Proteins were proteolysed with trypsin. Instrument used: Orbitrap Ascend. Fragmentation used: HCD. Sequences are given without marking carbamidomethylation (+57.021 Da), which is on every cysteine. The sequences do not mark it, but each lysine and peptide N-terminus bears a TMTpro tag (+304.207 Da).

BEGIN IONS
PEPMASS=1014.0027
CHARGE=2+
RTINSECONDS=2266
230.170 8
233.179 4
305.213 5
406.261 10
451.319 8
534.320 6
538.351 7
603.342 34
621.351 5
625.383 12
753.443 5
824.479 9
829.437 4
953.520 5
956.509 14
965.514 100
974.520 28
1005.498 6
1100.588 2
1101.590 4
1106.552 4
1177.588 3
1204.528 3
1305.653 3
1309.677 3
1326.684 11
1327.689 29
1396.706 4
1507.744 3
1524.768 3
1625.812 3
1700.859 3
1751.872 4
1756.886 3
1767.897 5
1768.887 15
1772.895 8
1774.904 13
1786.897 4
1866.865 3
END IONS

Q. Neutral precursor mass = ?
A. Multiplying (m/z − 1.00728) by 2 gives a neutral mass of 2025.991 Da.

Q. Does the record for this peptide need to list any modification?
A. Yes. Modification list: phosphorylation on S3.

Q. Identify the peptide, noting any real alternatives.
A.
  TQS[Phospho]PEFEAQSSK (confidence 99%)

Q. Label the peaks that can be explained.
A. 305.213 [tag ion] | 406.261 [b1] | 451.319 [y1] | 534.320 [b2] | 538.351 [y2] | 603.342 [b3-98] | 625.383 [y3] | 753.443 [y4] | 824.479 [y5] | 829.437 [b5-98] | 953.520 [y6] | 1100.588 [y7] | 1326.684 [y9]

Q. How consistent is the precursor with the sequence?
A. +0.1 ppm, based on a calculated m/z of 1014.0026.

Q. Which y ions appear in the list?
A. y1, y2, y3, y4, y5, y6, y7 and y9.

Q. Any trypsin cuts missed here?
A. There are none.